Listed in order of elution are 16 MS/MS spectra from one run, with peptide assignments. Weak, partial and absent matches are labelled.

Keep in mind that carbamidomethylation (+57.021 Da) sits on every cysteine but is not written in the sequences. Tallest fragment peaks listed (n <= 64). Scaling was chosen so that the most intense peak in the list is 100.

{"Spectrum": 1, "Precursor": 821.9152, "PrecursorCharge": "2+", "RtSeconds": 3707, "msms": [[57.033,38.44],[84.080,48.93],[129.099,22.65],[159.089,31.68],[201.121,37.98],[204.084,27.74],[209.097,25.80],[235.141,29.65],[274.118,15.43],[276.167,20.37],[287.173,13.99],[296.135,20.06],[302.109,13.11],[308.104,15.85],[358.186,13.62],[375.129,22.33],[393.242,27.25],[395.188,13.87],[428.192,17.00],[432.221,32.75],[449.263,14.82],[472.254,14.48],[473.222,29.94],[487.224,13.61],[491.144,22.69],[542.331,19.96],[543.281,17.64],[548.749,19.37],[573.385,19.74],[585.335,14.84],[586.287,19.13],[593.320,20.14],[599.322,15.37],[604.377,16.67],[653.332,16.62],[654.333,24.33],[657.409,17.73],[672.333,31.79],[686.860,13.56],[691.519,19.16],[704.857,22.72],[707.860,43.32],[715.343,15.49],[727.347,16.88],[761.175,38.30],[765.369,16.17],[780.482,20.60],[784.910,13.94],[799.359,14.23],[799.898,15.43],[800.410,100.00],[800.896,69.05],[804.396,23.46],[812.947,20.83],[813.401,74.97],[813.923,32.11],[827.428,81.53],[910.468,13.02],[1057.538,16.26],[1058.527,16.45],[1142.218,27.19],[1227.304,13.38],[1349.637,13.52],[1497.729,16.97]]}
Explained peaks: no ion series assigned
Peptide: unidentified

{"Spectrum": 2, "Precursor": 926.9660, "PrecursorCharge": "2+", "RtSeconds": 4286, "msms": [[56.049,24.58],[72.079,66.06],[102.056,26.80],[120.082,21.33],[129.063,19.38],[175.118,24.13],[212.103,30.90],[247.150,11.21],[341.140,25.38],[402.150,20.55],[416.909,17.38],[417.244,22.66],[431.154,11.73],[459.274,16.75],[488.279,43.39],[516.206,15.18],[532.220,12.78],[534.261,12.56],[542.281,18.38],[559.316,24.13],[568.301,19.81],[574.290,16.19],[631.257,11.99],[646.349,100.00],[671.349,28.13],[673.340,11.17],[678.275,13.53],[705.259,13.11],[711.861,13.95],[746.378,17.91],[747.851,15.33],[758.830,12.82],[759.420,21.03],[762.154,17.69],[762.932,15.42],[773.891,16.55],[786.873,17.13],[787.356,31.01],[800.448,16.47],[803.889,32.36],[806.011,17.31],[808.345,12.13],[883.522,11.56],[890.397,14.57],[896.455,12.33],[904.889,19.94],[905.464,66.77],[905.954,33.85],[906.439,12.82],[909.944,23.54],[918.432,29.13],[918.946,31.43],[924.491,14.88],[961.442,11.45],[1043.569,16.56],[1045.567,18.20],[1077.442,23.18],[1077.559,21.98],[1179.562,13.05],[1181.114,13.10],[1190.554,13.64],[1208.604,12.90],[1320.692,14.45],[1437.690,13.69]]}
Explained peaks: no ion series assigned
Peptide: unidentified

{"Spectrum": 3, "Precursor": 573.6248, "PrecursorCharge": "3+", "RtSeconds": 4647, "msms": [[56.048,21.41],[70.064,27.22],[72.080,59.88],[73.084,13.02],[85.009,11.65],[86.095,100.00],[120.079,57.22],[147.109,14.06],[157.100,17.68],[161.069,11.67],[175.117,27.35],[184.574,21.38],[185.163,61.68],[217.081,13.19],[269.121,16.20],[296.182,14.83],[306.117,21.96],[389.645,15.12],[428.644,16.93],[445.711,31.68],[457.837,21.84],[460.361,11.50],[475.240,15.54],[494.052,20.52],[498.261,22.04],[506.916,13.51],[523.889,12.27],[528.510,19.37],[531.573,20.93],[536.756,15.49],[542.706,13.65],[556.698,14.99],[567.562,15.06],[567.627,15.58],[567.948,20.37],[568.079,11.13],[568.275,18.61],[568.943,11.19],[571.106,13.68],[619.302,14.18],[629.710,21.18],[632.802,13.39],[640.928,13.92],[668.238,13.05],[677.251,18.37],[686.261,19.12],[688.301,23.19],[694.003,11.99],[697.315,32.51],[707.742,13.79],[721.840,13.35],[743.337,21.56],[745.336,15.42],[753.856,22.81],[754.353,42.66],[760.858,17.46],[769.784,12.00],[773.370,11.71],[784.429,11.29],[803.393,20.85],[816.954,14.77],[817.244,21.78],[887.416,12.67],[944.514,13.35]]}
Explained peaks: 72.080 is V immonium; 73.084 is V immonium isotope; 86.095 is L/I immonium; 175.117 is y1; 185.163 is a2; 475.240 is y4-NH3; 567.627 is p-H2O+++; 567.948 is p-NH3+++; 688.301 is y12-H2O++; 697.315 is y12++; 745.336 is y13-NH3++; 753.856 is y13++; 803.393 is y14++
Peptide: LVLEVAQHLGESMVR, carrying a calcium ion in place of two protons (+37.947 Da) at an undetermined site
Probability correct: 0.25

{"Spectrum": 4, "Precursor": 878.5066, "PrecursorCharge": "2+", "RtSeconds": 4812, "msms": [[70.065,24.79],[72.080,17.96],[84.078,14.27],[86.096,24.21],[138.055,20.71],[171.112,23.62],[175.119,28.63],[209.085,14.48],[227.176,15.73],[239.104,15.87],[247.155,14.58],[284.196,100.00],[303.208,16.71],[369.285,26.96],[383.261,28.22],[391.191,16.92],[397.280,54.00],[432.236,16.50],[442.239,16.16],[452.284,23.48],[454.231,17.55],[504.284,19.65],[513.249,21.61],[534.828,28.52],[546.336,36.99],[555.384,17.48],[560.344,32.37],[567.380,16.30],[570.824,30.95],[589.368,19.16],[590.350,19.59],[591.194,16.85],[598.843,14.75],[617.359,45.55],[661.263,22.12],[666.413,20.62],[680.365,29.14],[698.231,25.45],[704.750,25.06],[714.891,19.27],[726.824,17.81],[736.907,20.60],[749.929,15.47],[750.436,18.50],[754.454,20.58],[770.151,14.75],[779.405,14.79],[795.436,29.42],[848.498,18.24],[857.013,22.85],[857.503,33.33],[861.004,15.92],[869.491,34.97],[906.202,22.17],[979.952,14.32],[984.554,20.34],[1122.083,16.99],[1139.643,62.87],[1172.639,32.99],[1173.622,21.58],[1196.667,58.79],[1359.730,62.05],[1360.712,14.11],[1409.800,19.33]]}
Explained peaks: no ion series assigned
Peptide: unassigned

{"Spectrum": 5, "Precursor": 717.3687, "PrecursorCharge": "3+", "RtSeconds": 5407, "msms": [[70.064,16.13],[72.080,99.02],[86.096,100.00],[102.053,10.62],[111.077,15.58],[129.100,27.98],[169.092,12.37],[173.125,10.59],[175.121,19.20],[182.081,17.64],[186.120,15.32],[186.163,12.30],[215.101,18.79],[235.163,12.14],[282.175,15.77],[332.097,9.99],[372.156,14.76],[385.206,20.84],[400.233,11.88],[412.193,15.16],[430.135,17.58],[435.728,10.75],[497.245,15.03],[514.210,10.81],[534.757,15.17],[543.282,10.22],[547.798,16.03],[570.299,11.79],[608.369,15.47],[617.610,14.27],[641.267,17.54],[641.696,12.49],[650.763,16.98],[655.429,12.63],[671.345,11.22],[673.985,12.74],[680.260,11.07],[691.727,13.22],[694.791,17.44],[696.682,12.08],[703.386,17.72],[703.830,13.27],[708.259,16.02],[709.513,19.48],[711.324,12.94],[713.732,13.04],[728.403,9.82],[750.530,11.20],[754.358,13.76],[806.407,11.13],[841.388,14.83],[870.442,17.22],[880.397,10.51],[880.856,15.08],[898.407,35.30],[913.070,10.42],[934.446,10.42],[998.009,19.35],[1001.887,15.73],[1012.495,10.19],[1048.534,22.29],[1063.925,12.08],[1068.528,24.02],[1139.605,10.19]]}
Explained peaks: 72.080 is V immonium; 86.096 is L/I immonium; 129.100 is y1-H2O; 412.193 is y7-H2O++; 435.728 is b8++; 497.245 is y9-H2O++; 534.757 is y10++; 570.299 is b11++; 641.267 is y5; 754.358 is y6; 841.388 is y7; 870.442 is b8; 880.397 is y8-H2O; 898.407 is y8; 1068.528 is y10; 1139.605 is b11
Peptide: LGK(carb)NGVEEVLGLGSLSDYEK
Probability correct: 0.35

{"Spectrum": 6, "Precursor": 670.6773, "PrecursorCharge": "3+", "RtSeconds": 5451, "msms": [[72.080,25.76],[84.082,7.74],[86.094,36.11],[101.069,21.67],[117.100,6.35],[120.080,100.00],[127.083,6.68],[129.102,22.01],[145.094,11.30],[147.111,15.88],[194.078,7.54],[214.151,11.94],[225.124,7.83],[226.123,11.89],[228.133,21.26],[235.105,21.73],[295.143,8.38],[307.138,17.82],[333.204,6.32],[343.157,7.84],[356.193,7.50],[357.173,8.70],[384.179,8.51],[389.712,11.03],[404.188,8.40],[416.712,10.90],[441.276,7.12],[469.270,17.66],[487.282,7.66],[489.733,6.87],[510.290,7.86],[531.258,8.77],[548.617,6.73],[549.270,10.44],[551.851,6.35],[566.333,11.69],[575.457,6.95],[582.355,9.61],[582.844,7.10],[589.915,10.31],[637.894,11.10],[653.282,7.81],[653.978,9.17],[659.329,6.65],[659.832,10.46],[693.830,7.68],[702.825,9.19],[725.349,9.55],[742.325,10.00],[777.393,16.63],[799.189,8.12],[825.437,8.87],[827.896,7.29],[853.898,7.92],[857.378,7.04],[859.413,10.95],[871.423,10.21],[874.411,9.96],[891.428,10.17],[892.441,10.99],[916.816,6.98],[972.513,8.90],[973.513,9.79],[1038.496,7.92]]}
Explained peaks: 72.080 is V immonium; 86.094 is L/I immonium; 101.069 is Q immonium; 120.080 is F immonium; 129.102 is y1-H2O; 147.111 is y1; 228.133 is b2; 295.143 is internal FF; 307.138 is y2; 356.193 is b3; 357.173 is internal LQD; 441.276 is a4; 469.270 is b4; 531.258 is y4-H2O; 549.270 is y4; 582.355 is b5; 777.393 is y6; 825.437 is b7; 827.896 is y13++; 874.411 is y7-NH3; 891.428 is y7; 972.513 is b8; 973.513 is b8 isotope; 1038.496 is y8
Peptide: VQQLLQDFFNGK(carb)ELCK
Probability correct: 0.90

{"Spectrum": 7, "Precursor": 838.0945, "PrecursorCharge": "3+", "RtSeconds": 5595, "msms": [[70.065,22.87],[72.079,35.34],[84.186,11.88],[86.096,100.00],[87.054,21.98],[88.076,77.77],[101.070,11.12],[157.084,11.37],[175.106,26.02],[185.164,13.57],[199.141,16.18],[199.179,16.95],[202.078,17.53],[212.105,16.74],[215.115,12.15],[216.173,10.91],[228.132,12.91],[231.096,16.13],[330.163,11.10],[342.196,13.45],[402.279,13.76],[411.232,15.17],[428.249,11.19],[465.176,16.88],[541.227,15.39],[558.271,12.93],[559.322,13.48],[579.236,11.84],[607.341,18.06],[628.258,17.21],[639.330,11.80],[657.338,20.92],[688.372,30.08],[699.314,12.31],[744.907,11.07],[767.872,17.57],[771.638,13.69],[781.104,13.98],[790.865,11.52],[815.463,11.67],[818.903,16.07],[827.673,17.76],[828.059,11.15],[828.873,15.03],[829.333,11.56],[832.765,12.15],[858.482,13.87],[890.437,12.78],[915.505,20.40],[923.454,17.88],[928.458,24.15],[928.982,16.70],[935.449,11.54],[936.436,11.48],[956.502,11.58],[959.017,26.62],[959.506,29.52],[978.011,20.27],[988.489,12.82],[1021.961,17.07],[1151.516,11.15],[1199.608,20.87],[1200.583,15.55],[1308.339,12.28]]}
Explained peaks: 70.065 is P immonium; 72.079 is V immonium; 86.096 is L/I immonium; 87.054 is N immonium; 228.132 is internal IGG; 231.096 is b2; 330.163 is b3; 558.271 is b5; 559.322 is y4; 639.330 is b6-H2O; 657.338 is b6; 688.372 is y5; 858.482 is y7; 915.505 is y8; 928.458 is y16++; 978.011 is y17++
Peptide: ETVVEVPNVSWEDIGGLENVK(carb)R
Probability correct: 0.40

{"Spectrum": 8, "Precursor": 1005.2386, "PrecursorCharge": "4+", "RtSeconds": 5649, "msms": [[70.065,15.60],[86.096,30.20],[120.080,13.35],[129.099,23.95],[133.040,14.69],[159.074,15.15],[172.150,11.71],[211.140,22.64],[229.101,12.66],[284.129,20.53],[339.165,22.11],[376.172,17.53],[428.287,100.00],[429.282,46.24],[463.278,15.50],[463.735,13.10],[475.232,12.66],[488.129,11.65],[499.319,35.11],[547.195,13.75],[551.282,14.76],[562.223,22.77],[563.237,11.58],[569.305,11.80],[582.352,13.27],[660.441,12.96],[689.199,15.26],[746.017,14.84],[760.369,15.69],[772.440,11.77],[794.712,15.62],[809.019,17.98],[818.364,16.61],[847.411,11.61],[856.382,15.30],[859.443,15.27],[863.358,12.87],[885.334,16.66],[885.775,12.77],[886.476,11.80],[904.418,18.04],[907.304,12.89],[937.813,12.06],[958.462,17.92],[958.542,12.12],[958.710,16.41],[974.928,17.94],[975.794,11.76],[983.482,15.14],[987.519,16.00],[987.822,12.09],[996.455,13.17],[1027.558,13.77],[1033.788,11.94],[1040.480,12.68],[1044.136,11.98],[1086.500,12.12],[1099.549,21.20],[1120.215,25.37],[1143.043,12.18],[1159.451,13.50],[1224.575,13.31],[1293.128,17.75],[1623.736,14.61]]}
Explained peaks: 70.065 is P immonium; 86.096 is L/I immonium; 120.080 is F immonium; 159.074 is a2; 284.129 is b3; 428.287 is y4; 475.232 is internal PMFV; 499.319 is y5; 562.223 is b5; 760.369 is b7; 772.440 is y7; 818.364 is y15++; 886.476 is y8; 958.710 is y34++++; 987.519 is y9; 1143.043 is y21-NH3++; 1623.736 is b29++
Peptide: DAPMFVVGVNEHEYKPELDIVS(fo)NASCTTNCLAPLAK
Probability correct: 0.15
Competing matches: DAPMFVVGVNEHEYKPELDIVSNAS(fo)CTTNCLAPLAK [0.15]; DAPMFVVGVNEHEYKPELDIVSNASCT(fo)TNCLAPLAK [0.05]
The doubt is over which residue is modified.

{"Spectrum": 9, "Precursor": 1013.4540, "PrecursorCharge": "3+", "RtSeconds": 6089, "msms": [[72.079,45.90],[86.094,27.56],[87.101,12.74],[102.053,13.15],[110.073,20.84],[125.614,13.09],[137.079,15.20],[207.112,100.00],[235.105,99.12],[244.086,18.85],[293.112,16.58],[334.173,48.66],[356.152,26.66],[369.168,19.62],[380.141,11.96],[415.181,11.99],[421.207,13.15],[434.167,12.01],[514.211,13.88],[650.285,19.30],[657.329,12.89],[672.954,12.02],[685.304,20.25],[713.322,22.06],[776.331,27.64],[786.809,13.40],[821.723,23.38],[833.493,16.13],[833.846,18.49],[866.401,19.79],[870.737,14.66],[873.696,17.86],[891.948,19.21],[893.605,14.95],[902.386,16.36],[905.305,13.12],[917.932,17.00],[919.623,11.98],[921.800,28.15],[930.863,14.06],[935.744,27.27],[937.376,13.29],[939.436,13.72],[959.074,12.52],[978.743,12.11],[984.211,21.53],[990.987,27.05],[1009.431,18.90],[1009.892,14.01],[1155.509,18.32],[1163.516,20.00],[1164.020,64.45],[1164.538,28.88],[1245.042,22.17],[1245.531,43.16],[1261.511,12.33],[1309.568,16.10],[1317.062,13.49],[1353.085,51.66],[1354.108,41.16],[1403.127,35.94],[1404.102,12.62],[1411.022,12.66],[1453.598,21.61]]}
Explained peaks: 72.079 is V immonium; 86.094 is L/I immonium; 102.053 is E immonium; 110.073 is H immonium; 207.112 is a2; 235.105 is b2; 334.173 is b3; 380.141 is internal SEY; 421.207 is b4; 902.386 is y22+++; 1163.516 is y19++; 1245.042 is y20++; 1309.568 is y21++; 1353.085 is y22++; 1453.598 is y11
Peptide: SFVSEYPIVSIEDPFDQDDWEHYAK and a sodium ion in place of a proton (+21.982 Da), position not fixed by the fragments
Probability correct: 0.40

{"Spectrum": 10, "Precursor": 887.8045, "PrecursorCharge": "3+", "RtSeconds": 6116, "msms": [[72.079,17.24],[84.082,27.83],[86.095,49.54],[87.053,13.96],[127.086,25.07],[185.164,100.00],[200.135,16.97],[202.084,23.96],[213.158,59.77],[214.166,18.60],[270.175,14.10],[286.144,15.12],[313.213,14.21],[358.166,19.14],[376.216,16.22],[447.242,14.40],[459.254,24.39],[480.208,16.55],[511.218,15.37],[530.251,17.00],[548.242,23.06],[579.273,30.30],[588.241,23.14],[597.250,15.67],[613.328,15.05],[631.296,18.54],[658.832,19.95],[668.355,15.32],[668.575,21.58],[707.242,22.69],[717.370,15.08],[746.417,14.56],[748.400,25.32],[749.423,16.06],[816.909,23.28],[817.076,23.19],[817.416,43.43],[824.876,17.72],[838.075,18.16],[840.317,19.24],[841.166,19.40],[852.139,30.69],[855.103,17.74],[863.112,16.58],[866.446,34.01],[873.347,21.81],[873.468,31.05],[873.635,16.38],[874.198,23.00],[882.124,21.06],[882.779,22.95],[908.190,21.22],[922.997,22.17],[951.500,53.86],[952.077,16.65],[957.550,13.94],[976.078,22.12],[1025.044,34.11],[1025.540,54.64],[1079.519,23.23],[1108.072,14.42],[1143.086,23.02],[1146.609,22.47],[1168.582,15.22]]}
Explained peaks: 72.079 is V immonium; 84.082 is K-NH3 immonium; 86.095 is L/I immonium; 185.164 is a2; 213.158 is b2; 376.216 is y3; 548.242 is internal NDK(carb)F; 613.328 is b5; 658.832 is y12-NH3++; 816.909 is y15++; 817.076 is y22+++; 817.416 is b7; 866.446 is y16++; 882.124 is p-NH3+++; 922.997 is y17++; 951.500 is y18++; 1025.044 is y19++; 1025.540 is y19++ isotope; 1108.072 is b20++
Peptide: VINDK(carb)FGIVEGLM(ox)TTVHSITATQK
Probability correct: 0.40

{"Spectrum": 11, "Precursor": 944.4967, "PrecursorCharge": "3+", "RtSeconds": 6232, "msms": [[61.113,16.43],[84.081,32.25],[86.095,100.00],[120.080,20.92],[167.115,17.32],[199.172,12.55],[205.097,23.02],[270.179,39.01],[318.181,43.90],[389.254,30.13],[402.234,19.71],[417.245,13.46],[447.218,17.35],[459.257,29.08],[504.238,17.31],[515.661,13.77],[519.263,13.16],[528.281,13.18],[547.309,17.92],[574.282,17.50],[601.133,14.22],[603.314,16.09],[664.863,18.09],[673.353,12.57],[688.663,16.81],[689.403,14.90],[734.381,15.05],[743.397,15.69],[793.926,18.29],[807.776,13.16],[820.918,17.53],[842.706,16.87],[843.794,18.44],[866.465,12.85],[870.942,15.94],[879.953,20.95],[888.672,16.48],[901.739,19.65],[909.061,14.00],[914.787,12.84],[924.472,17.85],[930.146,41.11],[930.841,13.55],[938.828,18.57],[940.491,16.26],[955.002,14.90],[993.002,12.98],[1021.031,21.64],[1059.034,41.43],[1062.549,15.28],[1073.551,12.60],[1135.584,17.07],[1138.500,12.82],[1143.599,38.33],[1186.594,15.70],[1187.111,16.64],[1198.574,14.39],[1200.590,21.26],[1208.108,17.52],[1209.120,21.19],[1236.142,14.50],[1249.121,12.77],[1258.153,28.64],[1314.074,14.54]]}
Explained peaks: 84.081 is K-NH3 immonium; 86.095 is L/I immonium; 120.080 is F immonium; 205.097 is b2; 270.179 is internal GIV; 318.181 is b3; 389.254 is a4; 402.234 is y4; 417.245 is b4; 459.257 is y5; 528.281 is b5-H2O; 574.282 is y6; 603.314 is b6; 673.353 is y7; 734.381 is b14-H2O++; 743.397 is b14++; 793.926 is b15++; 870.942 is b17-H2O++; 879.953 is b17++; 938.828 is p-NH3+++; 993.002 is y19++; 1021.031 is b19-NH3++; 1073.551 is y10; 1143.599 is y22++; 1187.111 is b22++; 1208.108 is y23++; 1249.121 is y24-NH3++
Peptide: FGIVEGLMTTVHSITATQK(carb)TVDGPSAK
Probability correct: 0.75

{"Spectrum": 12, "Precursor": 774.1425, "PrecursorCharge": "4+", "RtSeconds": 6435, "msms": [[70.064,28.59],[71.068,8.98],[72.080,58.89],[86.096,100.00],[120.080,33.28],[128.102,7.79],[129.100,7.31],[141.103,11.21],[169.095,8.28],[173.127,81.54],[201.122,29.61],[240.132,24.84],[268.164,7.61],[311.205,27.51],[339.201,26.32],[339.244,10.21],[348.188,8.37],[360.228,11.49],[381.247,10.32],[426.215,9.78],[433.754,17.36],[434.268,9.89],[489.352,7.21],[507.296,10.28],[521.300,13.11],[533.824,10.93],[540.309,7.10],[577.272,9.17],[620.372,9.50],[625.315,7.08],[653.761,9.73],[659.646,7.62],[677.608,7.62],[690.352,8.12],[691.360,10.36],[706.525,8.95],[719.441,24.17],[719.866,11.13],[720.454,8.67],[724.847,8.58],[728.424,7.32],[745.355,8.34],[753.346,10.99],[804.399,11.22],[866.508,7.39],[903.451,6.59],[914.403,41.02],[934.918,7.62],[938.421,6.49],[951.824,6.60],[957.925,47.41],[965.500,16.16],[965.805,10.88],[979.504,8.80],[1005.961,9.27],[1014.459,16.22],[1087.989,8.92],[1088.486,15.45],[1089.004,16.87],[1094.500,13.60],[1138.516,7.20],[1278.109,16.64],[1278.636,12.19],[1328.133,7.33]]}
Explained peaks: 70.064 is P immonium; 72.080 is V immonium; 86.096 is L/I immonium; 120.080 is F immonium; 129.100 is y1-H2O; 141.103 is internal PA-CO; 169.095 is internal PA; 173.127 is a2; 201.122 is b2; 240.132 is internal PAA; 268.164 is internal VPA; 339.201 is internal VPAA; 348.188 is internal FLS; 381.247 is internal VPAI; 521.300 is b6-H2O; 577.272 is y5; 690.352 is y6; 804.399 is y7; 914.403 is y17++; 957.925 is y18++; 1005.961 is y19-NH3++; 1014.459 is y19++; 1087.989 is y20++; 1088.486 is y20++ isotope; 1278.109 is y24++
Peptide: TVPAAVPAIVFLSGGQSEEEATLNLNAMNK, carrying a sodium ion in place of a proton (+21.982 Da) at an undetermined site
Probability correct: 0.40

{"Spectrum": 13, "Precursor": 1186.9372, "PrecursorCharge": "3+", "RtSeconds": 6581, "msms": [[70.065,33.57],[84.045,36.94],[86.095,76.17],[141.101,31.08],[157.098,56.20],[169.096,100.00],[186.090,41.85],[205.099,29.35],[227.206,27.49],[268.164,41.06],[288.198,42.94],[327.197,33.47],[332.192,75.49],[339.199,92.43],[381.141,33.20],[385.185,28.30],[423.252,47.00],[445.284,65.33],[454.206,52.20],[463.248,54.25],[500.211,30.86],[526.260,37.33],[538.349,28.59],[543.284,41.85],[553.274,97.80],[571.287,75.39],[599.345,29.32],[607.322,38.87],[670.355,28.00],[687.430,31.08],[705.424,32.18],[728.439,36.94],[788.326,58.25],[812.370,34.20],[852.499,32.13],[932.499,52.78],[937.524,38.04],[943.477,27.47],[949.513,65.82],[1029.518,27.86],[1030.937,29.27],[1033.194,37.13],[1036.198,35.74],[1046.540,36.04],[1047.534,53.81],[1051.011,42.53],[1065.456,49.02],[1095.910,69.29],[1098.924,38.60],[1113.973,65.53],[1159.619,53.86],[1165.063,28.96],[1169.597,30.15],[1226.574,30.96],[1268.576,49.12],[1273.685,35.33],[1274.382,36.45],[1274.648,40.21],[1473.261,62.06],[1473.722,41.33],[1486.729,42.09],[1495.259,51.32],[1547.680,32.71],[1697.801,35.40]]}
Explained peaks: 70.065 is P immonium; 84.045 is E-H2O immonium; 86.095 is L/I immonium; 205.099 is a2; 268.164 is internal AVP; 454.206 is b5-H2O; 553.274 is b6-H2O; 571.287 is b6; 599.345 is y5-NH3; 932.499 is y8; 937.524 is b10; 1029.518 is y9-NH3; 1046.540 is y9; 1159.619 is y10; 1273.685 is y11
Peptide: TMPAAVPAVVFLSGGQSEEEATLNLNAMNKLQGK(carb)
Probability correct: 0.20
Competing matches: TMPAAVPAVVFLSGGQSEEEATLNLNAMNK(carb)LQGK [0.20]
The doubt is over which residue is modified.

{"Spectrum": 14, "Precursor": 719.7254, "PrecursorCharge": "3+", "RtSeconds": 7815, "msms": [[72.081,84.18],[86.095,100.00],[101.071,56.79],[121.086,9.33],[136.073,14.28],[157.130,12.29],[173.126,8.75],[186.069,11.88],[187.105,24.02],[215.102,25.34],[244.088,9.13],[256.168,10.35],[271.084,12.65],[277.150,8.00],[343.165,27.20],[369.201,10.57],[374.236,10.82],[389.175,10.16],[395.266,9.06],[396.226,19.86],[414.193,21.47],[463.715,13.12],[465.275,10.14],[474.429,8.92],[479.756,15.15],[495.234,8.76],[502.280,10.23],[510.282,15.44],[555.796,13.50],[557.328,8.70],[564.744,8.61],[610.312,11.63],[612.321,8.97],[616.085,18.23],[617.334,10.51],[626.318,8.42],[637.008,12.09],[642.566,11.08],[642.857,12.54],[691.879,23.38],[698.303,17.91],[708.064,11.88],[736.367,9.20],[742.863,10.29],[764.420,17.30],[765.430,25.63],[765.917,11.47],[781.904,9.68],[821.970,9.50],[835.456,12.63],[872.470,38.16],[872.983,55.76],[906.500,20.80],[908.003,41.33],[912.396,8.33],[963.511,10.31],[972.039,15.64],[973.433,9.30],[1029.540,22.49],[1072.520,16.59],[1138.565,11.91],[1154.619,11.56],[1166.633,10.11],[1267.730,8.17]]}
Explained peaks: 72.081 is V immonium; 86.095 is L/I immonium; 101.071 is Q immonium; 136.073 is Y immonium; 187.105 is a2; 215.102 is b2; 244.088 is internal DQ; 277.150 is internal YL; 343.165 is b3; 374.236 is y3; 414.193 is b4; 610.312 is b6-H2O; 691.879 is y12++; 764.420 is y6; 765.430 is y13++; 821.970 is y14++; 835.456 is y7; 872.470 is y15++; 906.500 is y8; 908.003 is y16++; 912.396 is b8; 963.511 is y17-NH3++; 972.039 is y17++; 1029.540 is y18++; 1138.565 is b10
Peptide: VDQATLFDLILAANYLNIK and a sodium ion in place of a proton (+21.982 Da), position not fixed by the fragments
Probability correct: 0.90

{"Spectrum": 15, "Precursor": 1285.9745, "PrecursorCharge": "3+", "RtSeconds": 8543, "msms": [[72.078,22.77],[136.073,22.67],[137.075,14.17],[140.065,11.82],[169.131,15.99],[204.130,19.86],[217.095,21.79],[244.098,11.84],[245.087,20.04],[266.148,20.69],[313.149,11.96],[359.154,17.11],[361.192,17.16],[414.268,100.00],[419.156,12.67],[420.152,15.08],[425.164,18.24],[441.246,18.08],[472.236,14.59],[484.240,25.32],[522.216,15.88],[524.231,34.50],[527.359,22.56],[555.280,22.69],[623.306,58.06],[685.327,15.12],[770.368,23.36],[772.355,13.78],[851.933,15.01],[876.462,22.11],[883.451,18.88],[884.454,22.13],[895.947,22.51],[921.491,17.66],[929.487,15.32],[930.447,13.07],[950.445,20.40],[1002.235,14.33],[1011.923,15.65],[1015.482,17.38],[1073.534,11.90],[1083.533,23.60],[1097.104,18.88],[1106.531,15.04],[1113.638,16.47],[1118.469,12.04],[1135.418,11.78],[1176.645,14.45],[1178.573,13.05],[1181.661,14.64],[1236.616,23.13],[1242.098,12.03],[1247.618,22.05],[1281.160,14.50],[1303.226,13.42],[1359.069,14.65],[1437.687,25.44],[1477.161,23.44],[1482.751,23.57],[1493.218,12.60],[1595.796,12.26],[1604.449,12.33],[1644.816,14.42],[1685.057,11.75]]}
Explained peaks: 72.078 is V immonium; 136.073 is Y immonium; 359.154 is internal SAEA; 414.268 is y4; 425.164 is b4; 484.240 is internal PVSAE; 524.231 is b5; 527.359 is y5; 623.306 is b6; 770.368 is b7; 883.451 is b8; 884.454 is b8 isotope; 895.947 is y17++; 921.491 is y8; 1236.616 is y11; 1644.816 is b14
Peptide: DPDPVVFLENELLYGESFPVSAEALDSSFCLPIGK selected as M+1
Probability correct: 0.60
Competing matches: DPDPVVFLEN(deam)ELLYGESFPVSAEALDSSFCLPIGK [0.30]
The extra dalton could be deamidation or an isotope peak.

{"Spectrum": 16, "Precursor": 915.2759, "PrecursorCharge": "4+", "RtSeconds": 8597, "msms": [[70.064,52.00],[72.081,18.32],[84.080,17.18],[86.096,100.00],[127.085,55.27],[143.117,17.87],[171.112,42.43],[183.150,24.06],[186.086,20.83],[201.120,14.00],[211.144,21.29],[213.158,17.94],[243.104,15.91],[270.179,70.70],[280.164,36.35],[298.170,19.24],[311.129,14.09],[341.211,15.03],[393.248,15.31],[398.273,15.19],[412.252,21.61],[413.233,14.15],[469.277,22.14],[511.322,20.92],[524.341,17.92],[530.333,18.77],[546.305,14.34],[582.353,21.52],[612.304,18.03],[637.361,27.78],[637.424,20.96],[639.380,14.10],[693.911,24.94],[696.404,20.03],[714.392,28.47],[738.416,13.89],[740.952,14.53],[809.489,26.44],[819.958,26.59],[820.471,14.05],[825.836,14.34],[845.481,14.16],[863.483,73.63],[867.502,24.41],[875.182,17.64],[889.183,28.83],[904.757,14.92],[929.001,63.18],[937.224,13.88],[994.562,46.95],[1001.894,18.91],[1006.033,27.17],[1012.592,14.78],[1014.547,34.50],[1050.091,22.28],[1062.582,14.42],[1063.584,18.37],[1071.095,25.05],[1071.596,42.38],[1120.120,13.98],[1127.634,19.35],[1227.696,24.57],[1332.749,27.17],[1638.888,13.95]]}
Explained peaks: 70.064 is P immonium; 72.081 is V immonium; 84.080 is K-NH3 immonium; 86.096 is L/I immonium; 143.117 is a2; 171.112 is b2; 183.150 is internal PL-CO; 186.086 is internal GQ; 211.144 is internal PL; 213.158 is internal VL; 270.179 is b3; 398.273 is internal LIK(carb); 511.322 is b6; 524.341 is internal PLSLL; 530.333 is y5; 582.353 is b7; 637.424 is internal PLSLLI; 639.380 is b8; 696.404 is b9; 714.392 is y19+++; 809.489 is b10; 819.958 is y15++; 863.483 is y16++; 929.001 is y17++; 994.562 is b12; 1006.033 is y18-NH3++; 1014.547 is y18++; 1050.091 is b22-H2O++; 1062.582 is y19-NH3++; 1071.095 is y19++; 1071.596 is y19++ isotope; 1127.634 is y20++; 1227.696 is y22++; 1332.749 is y24++
Peptide: VAVLGAAGGIGQPLSLLIK(carb)MSPLVSALHLYDVANVK
Probability correct: 0.40

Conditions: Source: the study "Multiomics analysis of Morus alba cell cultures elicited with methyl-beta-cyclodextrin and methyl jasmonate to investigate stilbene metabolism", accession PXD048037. Material from Morus alba was analysed. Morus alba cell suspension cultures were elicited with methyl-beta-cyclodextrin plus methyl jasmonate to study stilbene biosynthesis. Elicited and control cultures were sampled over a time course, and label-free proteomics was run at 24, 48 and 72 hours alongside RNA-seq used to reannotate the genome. Experimental condition: material: suspension culture cells; extract: total protein, phenol extraction, tryptic digest. Digestion enzyme: trypsin. Tandem mass spectra were obtained on 6550 iFunnel Q-TOF LC/MS by means of CID fragmentation.